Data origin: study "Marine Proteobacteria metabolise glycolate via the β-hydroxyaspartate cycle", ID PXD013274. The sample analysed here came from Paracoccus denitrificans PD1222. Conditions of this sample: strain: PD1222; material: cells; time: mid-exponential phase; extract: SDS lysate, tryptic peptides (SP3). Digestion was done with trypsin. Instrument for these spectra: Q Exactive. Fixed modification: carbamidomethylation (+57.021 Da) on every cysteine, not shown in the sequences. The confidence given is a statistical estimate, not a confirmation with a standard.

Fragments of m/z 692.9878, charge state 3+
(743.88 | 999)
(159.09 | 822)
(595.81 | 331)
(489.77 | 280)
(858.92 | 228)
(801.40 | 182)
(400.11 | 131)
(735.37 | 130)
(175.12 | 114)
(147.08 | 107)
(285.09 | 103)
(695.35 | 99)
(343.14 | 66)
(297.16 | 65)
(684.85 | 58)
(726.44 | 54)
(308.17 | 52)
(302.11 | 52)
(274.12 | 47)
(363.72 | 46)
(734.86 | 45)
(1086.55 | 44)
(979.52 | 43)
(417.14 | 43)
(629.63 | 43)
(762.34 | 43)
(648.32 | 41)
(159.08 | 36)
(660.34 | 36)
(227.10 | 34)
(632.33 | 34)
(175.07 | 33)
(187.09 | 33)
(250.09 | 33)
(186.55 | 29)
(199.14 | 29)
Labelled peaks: 175.12 is y1 +R; 726.44 is y6; 363.72 is y6²⁺; 489.77 is y8²⁺ +HD; 595.81 is y10²⁺ +PD; 695.35 is y12²⁺ +AQ; 743.88 is y13²⁺ +P; 801.40 is y14²⁺ +D; 858.92 is y15²⁺ +D; 175.07 is b2 +SS; 734.86 is y13-H2O²⁺; 735.37 is y13-NH3²⁺; 343.14 is b3-H2O; 147.08 is a2; 274.12 is internal SW; 297.16 is internal PAQ; 302.11 is internal WD; 417.14 is internal WDD; 159.09 is immonium W
Plausible peptides: {"SSWDDPAQPDHDRPLNAR": "firm"}
Chemical formula: C87H129N29O31
Theoretical neutral mass: 2075.9409 Da
Error: +0.3 ppm
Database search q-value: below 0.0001